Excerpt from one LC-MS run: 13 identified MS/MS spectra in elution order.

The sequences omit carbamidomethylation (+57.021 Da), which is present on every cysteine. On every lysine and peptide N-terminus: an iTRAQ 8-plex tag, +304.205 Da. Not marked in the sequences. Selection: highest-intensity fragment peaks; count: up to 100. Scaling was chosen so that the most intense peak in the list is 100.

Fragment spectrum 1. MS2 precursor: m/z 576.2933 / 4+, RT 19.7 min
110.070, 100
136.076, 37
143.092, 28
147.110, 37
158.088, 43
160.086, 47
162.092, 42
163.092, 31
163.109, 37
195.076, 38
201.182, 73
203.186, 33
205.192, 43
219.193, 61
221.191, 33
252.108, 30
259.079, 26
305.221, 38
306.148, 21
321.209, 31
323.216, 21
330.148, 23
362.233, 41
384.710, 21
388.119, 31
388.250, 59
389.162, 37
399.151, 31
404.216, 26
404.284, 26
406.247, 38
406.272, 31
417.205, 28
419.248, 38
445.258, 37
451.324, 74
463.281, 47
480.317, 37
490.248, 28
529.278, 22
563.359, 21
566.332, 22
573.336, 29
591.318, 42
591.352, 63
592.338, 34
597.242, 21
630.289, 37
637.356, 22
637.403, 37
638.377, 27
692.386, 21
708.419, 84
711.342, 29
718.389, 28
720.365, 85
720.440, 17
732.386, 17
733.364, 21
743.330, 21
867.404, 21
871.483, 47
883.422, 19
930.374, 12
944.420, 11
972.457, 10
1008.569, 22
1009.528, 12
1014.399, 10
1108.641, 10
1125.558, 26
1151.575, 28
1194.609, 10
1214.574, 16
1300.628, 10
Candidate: TGQEM[Oxidation]IEANHYAADK
ID confidence: 90%
Theoretical neutral mass: 2301.1521 Da | Error: -3.5 ppm | Species: Felis catus | Order not fixed by the main ion series: T1-G2, Q3-M5, I6-H10, A12-D14
Fragment assignments: 110.07 (imm(H)), 708.42 (y4), 451.32 (y1), 871.48 (y5), 463.28 (b2), 136.08 (imm(Y)), 573.34 (b3-H2O), 718.39 (y10^2+), 867.40 (b5)

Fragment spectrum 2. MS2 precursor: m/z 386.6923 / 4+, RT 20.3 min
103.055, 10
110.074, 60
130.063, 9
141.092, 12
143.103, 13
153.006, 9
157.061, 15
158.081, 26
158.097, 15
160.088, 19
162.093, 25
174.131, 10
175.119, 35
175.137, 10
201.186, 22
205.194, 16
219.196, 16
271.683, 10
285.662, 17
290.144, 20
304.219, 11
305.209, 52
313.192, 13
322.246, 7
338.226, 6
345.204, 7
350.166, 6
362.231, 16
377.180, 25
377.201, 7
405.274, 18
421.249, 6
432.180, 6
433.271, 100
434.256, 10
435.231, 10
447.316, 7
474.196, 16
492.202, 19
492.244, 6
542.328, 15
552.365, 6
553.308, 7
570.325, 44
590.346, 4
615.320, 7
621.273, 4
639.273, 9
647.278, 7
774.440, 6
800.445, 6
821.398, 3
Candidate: QHFTSFDSDR
ID confidence: 99%
Theoretical neutral mass: 1542.7370 Da | Error: +2.0 ppm | Species: Felis catus | Order not fixed by the main ion series: F3-S5
Fragment assignments: 433.27 (b1), 110.07 (imm(H)), 570.33 (b2), 175.12 (y1), 377.18 (y3), 290.14 (y2), 492.20 (y4), 405.27 (a1), 474.20 (y4-H2O), 542.33 (a2), 639.27 (y5), 553.31 (b2-NH3), 800.45 (b4-H2O), 621.27 (y5-H2O)

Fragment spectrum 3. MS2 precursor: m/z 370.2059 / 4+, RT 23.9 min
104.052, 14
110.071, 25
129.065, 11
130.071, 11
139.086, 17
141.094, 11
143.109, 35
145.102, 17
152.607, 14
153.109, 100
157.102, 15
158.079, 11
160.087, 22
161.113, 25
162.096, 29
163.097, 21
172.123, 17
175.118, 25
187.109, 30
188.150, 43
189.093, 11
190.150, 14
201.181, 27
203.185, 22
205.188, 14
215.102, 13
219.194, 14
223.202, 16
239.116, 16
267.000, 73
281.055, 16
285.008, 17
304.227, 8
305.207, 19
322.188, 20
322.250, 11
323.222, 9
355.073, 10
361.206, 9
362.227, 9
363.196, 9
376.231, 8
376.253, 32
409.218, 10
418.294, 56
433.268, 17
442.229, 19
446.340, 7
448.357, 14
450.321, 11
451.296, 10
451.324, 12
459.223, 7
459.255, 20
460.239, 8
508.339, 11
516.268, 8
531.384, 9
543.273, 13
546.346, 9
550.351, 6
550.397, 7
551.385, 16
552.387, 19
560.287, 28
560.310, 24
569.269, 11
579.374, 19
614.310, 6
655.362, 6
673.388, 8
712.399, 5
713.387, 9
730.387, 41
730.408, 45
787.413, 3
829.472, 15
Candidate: QTDVGITHFR
ID confidence: 99%
Theoretical neutral mass: 1476.7992 Da | Error: -3.2 ppm | Species: Felis catus | Order not fixed by the main ion series: T2-D3
Fragment assignments: 730.41 (y6), 560.29 (y4), 110.07 (imm(H)), 175.12 (y1), 322.19 (y2), 459.26 (y3), 433.27 (b1), 829.47 (y7), 543.27 (y4-NH3), 713.39 (y6-NH3), 673.39 (y5), 655.36 (y5-H2O), 712.40 (y6-H2O), 787.41 (b5-H2O)

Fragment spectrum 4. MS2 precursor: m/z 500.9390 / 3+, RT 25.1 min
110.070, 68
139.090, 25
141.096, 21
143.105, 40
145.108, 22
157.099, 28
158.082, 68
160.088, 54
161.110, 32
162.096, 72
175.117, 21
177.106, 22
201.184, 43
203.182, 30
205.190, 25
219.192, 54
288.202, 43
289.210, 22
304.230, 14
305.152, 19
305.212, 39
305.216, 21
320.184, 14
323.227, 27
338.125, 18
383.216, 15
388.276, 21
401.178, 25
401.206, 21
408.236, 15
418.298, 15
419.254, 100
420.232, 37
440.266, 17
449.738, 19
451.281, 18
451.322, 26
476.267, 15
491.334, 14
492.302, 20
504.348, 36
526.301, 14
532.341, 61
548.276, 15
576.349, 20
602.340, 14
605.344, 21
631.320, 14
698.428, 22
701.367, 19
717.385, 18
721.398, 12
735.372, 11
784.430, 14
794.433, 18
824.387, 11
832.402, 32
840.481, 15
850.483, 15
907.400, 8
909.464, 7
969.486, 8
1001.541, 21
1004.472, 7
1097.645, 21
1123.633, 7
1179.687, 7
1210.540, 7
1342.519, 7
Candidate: NLHDNLSDLR
ID confidence: 99%
Theoretical neutral mass: 1499.7999 Da | Error: -3.2 ppm | Species: Felis catus | Order not fixed by the main ion series: L6-D8
Fragment assignments: 419.25 (b1), 110.07 (imm(H)), 532.34 (b2), 288.20 (y2), 305.21 (intact tag), 504.35 (a2), 832.40 (y7), 175.12 (y1), 449.74 (b5^2+), 717.39 (y6), 784.43 (b4), 969.49 (y8)

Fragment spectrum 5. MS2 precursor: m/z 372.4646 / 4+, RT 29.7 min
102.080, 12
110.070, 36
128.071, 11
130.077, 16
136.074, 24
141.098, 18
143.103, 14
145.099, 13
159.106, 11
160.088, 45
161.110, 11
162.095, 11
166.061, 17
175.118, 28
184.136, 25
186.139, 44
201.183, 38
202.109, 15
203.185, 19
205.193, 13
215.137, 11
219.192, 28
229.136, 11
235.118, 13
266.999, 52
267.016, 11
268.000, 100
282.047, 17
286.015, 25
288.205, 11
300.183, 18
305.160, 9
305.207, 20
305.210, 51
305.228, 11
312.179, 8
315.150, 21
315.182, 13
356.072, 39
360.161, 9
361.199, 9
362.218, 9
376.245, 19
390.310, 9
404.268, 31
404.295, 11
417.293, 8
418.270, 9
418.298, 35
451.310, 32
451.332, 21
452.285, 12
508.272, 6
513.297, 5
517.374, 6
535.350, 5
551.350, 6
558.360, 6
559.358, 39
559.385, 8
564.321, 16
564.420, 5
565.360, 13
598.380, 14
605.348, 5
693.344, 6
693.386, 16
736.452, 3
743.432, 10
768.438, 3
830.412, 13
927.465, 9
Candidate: ALAPHEELFR
ID confidence: 90%
Theoretical neutral mass: 1485.8247 Da | Error: +3.1 ppm | Species: Felis catus | Order not fixed by the main ion series: L2-A3, E7-F9
Fragment assignments: 305.21 (intact tag), 110.07 (imm(H)), 175.12 (y1), 376.25 (b1), 564.32 (y4), 830.41 (y6), 927.47 (y7), 305.16 (y2-NH3), 693.34 (y5)

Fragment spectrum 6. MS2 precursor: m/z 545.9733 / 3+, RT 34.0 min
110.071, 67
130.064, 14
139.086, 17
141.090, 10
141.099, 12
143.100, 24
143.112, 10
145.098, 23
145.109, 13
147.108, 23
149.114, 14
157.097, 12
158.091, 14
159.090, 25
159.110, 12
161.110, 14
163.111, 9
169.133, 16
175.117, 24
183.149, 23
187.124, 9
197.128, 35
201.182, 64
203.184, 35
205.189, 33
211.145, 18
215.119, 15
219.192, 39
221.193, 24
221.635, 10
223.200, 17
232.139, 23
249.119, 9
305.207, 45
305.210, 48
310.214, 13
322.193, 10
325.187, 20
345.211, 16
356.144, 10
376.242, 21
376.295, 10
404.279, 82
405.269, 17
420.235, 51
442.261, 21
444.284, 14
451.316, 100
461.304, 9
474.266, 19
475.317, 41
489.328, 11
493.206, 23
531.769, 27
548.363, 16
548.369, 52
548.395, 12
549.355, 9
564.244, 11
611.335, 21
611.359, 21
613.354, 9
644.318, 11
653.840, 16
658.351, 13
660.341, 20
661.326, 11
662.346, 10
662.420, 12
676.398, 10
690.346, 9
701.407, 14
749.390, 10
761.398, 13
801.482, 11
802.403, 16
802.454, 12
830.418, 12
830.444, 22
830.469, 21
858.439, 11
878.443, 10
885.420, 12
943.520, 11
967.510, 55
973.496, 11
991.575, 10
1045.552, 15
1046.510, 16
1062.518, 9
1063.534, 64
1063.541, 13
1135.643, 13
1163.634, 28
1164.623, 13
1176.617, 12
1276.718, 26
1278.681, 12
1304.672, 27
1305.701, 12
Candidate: RLDSVTWLEGR
ID confidence: 90%
Theoretical neutral mass: 1634.9047 Da | Error: -4.1 ppm | Species: Felis catus | Order not fixed by the main ion series: R1-L2, S4-V5, L8-E9
Fragment assignments: 305.21 (intact tag), 531.77 (y9^2+), 159.09 (imm(W)), 175.12 (y1), 232.14 (y2), 660.34 (y5), 474.27 (y4), 345.21 (b3^2+), 158.09 (y1-NH3), 761.40 (y6), 1062.52 (y9)

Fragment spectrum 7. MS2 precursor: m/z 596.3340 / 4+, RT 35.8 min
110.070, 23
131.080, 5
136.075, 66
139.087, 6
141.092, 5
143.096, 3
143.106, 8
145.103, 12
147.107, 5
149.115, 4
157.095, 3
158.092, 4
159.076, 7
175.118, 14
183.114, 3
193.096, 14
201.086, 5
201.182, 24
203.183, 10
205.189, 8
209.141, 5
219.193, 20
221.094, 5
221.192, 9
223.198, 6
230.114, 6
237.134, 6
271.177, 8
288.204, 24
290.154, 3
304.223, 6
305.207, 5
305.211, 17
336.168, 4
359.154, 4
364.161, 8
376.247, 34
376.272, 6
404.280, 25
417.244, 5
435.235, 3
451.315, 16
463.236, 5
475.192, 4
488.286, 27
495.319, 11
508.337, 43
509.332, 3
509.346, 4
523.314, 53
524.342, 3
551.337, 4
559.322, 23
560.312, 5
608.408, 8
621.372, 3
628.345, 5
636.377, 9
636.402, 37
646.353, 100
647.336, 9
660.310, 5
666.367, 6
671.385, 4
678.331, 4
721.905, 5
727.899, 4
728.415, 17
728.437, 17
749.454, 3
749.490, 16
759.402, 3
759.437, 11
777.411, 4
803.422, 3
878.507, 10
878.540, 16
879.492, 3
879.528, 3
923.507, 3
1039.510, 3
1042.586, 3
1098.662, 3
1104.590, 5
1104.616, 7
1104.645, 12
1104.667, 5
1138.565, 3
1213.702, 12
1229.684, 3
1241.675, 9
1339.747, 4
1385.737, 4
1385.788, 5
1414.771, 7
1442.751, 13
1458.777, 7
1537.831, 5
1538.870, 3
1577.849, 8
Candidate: AFLIEPEHVNTVGYGK
ID confidence: 99%
Theoretical neutral mass: 2381.3205 Da | Error: -5.7 ppm | Species: Felis catus | Order not fixed by the main ion series: P6-E7, T11-V12, G13-Y14
Fragment assignments: 136.08 (imm(Y)), 523.31 (b2), 508.34 (y2), 636.40 (b3), 376.25 (b1), 110.07 (imm(H)), 305.21 (intact tag), 728.42 (y4), 878.54 (b5), 451.32 (y1), 749.49 (b4), 495.32 (a2), 1241.68 (b8), 364.16 (int(PEH)), 608.41 (a3), 1104.62 (b7), 1537.83 (b11-H2O), 727.90 (b10^2+), 1042.59 (y7)

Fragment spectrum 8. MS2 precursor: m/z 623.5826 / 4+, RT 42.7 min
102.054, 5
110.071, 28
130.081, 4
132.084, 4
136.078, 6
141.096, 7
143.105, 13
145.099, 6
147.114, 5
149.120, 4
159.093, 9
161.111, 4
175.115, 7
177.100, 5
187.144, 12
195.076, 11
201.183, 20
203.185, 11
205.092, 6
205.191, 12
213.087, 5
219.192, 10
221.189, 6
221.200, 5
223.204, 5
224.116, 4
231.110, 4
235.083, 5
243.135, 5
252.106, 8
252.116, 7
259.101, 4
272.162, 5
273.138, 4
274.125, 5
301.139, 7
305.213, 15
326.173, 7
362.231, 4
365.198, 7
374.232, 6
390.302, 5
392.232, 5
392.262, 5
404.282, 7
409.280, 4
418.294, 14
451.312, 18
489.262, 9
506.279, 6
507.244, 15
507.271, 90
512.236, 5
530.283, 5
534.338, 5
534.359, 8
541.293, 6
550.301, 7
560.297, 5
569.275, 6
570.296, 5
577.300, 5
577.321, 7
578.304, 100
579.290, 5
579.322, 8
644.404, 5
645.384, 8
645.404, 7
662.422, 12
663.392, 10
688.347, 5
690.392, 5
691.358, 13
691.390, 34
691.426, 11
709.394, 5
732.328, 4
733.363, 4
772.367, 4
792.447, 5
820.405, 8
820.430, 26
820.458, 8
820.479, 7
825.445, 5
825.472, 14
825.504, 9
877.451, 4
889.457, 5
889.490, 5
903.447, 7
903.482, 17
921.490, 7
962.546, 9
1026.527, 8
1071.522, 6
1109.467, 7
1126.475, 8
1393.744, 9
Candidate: SDALETLGFLNHYQM[Oxidation]K
ID confidence: 99%
Theoretical neutral mass: 2490.3038 Da | Error: -1.0 ppm | Species: Felis catus | Order not fixed by the main ion series: S1-D2, L7-N11, Y13-M15
Fragment assignments: 578.30 (b3), 507.27 (b2), 691.39 (b4), 110.07 (imm(H)), 820.43 (b5), 451.31 (y1), 903.48 (b6-H2O), 305.21 (intact tag), 825.47 (y4-CH4SO), 663.39 (a4), 1393.74 (y9-CH4SO), 489.26 (b2-H2O), 1026.53 (y5), 550.30 (a3), 921.49 (b6), 136.08 (imm(Y)), 102.05 (imm(E)), 889.49 (y4), 709.39 (y3-NH3), 560.30 (b3-H2O)

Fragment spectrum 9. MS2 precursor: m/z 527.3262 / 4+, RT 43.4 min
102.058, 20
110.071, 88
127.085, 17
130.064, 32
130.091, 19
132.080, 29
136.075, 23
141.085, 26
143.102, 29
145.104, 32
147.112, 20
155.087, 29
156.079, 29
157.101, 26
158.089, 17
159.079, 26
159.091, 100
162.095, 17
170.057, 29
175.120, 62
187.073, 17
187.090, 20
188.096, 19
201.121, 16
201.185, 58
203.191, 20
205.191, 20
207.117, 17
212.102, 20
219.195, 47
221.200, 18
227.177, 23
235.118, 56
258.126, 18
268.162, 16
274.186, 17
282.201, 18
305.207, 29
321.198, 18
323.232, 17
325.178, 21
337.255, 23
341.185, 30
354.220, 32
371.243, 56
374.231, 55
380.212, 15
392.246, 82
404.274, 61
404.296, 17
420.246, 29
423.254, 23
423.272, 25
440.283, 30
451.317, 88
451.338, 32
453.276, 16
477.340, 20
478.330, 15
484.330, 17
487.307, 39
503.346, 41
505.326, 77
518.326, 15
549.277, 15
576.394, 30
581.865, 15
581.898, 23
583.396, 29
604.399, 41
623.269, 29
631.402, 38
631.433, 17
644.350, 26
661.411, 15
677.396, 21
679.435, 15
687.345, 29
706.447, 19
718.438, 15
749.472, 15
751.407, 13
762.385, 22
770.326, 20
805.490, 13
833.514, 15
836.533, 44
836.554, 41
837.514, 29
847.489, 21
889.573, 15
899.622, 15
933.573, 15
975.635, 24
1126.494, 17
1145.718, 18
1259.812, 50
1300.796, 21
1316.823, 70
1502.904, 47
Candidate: SLVWGPGLRPGVVLPVR
ID confidence: 99%
Theoretical neutral mass: 2105.2780 Da | Error: -1.1 ppm | Species: Felis catus | Order not fixed by the main ion series: G7-R9, P10-V12
Fragment assignments: 159.09 (imm(W)), 392.25 (b1), 505.33 (b2), 1316.82 (y13), 175.12 (y1), 371.24 (y3), 1259.81 (y12), 1502.90 (y14), 836.53 (y8), 604.40 (b3), 354.22 (y3-NH3), 576.39 (a3), 583.40 (y5), 847.49 (b5), 212.10 (int(GPG)), 477.34 (a2), 1145.72 (y11-NH3), 274.19 (y2), 484.33 (y4), 581.87 (y11^2+)

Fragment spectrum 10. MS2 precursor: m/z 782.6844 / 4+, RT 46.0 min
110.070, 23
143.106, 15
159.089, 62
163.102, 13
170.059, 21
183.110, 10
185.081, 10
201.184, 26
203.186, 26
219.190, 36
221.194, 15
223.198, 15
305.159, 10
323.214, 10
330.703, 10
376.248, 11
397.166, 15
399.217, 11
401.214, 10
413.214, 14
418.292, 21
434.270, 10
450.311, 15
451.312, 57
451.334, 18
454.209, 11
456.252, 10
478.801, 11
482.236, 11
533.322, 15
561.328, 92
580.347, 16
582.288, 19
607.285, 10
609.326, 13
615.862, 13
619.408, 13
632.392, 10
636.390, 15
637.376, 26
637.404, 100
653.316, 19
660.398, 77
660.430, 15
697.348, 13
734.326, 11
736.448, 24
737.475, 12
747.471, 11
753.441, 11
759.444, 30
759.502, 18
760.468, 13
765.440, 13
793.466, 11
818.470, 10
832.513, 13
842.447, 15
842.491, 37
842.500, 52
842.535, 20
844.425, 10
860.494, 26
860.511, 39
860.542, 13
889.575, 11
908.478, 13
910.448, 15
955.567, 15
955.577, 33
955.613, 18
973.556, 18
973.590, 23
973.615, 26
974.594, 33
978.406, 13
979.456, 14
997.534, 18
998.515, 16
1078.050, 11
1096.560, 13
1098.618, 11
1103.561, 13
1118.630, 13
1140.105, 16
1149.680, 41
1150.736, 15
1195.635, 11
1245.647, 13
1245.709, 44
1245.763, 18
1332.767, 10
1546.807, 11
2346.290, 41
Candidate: AGQVVTIWAAGAGATHSPPSDLVWK
ID confidence: 90%
Theoretical neutral mass: 3126.7076 Da | Error: +0.3 ppm | Species: Felis catus | Order not fixed by the main ion series: G2-Q3, V5-T6, W8-H16, P18-D21, L22-V23
Fragment assignments: 637.40 (y2), 561.33 (b3), 660.40 (b4), 159.09 (imm(W)), 451.31 (y1), 842.50 (b6-H2O), 1245.71 (y8), 860.51 (b6), 955.58 (b7-H2O), 110.07 (imm(H)), 973.59 (b7), 1140.11 (b21^2+), 832.51 (y4-NH3), 609.33 (int(PPSDLV)), 1078.05 (y18^2+), 376.25 (b1), 401.21 (int(TIW)), 1332.77 (y9)

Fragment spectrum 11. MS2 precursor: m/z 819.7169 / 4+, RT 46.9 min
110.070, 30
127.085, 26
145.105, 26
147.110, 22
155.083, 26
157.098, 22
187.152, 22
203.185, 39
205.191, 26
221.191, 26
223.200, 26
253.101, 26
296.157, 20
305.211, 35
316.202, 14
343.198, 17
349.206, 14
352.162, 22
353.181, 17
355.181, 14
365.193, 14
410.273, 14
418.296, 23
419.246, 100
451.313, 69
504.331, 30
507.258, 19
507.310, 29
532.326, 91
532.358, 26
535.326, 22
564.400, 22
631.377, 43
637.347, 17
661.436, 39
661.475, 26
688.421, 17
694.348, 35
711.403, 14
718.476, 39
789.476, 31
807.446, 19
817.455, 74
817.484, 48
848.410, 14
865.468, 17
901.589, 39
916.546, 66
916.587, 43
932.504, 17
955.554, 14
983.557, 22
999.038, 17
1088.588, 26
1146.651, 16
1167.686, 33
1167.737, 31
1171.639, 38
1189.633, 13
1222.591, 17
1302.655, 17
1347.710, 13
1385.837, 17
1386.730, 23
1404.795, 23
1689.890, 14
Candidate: NIVGEVGDTITIQVHDIPGPPTGPIK
ID confidence: 90%
Theoretical neutral mass: 3274.8387 Da | Error: -0.0 ppm | Species: Felis catus | Order not fixed by the main ion series: N1-G4, G7-D8, I10-I17, P18-G19, G23-P24
Fragment assignments: 451.31 (y1), 916.55 (b6), 817.48 (b5), 916.59 (y6), 718.48 (y4), 1171.64 (b9-H2O), 305.21 (intact tag), 1167.69 (y9), 789.48 (a5), 110.07 (imm(H)), 507.31 (y7^2+), 1088.59 (b8), 1386.73 (b11-NH3), 564.40 (y2), 352.16 (int(VHD)), 507.26 (int(PGPPTG)), 688.42 (b4), 343.20 (int(TIQ)), 353.18 (int(GPPT)), 932.50 (b15-NH3^2+), 410.27 (y5^2+), 365.19 (int(QVH)), 955.55 (b7-H2O), 1189.63 (b9), 1347.71 (b24-H2O^2+)

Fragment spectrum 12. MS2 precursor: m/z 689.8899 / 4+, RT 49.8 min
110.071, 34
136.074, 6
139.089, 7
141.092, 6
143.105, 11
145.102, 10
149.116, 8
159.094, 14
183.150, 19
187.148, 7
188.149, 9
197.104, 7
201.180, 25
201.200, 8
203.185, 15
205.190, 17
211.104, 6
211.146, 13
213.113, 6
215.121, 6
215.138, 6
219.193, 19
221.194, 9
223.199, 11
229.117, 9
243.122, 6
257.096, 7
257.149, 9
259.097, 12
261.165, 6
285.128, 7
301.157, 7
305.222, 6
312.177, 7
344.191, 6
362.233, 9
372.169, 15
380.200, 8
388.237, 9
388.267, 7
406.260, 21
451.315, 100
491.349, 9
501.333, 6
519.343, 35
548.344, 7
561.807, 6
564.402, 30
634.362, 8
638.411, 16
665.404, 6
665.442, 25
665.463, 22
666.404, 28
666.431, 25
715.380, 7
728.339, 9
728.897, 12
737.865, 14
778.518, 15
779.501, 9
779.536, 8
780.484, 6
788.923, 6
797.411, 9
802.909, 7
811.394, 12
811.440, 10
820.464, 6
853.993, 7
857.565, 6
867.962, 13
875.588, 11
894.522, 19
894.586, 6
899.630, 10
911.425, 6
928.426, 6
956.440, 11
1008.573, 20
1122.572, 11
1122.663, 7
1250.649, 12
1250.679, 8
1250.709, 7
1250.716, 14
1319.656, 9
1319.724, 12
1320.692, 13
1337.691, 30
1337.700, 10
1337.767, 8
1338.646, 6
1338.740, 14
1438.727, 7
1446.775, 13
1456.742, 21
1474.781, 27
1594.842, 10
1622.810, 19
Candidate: TLFLDNNQSHFIFPLTIK
ID confidence: 99%
Theoretical neutral mass: 2755.5522 Da | Error: -7.9 ppm | Species: Felis catus | Order not fixed by the main ion series: N7-Q8, F11-I12
Fragment assignments: 451.32 (y1), 519.34 (b2), 110.07 (imm(H)), 564.40 (y2), 666.40 (b3), 1474.78 (b10), 665.44 (y3), 406.26 (b1), 1456.74 (b10-H2O), 1008.57 (b6), 894.52 (b5), 638.41 (a3), 372.17 (int(SHF)), 778.52 (y4), 867.96 (b12^2+), 1320.69 (b9-NH3), 875.59 (y5), 1337.70 (b9), 779.50 (b4), 491.35 (a2), 1250.68 (b8), 802.91 (b11-NH3^2+), 501.33 (b2-H2O), 857.57 (y5-H2O)

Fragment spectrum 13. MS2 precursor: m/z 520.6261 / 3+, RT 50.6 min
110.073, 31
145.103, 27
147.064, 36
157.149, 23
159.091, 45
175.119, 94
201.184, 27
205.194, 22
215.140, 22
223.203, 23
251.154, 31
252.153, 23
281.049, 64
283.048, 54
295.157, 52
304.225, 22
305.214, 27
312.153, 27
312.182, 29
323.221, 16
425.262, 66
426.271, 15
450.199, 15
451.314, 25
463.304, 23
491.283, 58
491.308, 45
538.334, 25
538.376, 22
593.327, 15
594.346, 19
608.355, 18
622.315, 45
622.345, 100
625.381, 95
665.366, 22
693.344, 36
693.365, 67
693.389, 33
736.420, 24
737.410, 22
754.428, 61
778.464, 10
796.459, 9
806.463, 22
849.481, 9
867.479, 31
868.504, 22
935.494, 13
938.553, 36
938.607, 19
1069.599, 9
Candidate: WMALESILHR
ID confidence: 99%
Theoretical neutral mass: 1558.8597 Da | Error: -2.1 ppm | Species: Felis catus | Order not fixed by the main ion series: S6-I7
Fragment assignments: 622.35 (b2), 625.38 (y5), 175.12 (y1), 693.37 (b3), 425.26 (y3), 754.43 (y6), 491.28 (b1), 295.16 (y2-NH3), 159.09 (imm(W)), 938.55 (y8), 693.39 (b9^2+), 110.07 (imm(H)), 251.15 (int(LH)), 312.18 (y2), 305.21 (intact tag), 736.42 (y6-H2O), 463.30 (a1), 665.37 (a3), 737.41 (y6-NH3), 806.46 (b4), 594.35 (a2), 608.36 (y5-NH3), 935.49 (b5), 778.46 (a4), 849.48 (y7-H2O), 1069.60 (y9)

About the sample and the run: In terms of species, the sample is from Felis catus. Conditions of this sample: time: 7 days post-infection. Proteins were digested with trypsin. Spectra were acquired on TripleTOF 5600.